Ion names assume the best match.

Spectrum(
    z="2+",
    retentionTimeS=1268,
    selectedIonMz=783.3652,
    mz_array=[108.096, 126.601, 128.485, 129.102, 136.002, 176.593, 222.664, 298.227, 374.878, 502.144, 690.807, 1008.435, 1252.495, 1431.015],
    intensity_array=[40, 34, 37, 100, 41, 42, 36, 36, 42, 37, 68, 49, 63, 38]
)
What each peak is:
m/z 1008.435: y10
m/z 1252.495: y12 +DE
m/z 690.807: y13^2 +K
Potential peptides:
  GKKDEADDAATSAMR, 0.60

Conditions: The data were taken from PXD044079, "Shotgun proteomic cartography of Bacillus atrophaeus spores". The sample was taken from Bacillus atrophaeus ATCC 9372. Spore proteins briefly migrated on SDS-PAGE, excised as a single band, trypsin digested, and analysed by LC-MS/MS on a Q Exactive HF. Sample conditions: strain: ATCC 9372; material: spores; extract: SDS-PAGE single band, trypsin digest. Proteins were cut into peptides with trypsin. Acquisition was done on Q Exactive HF.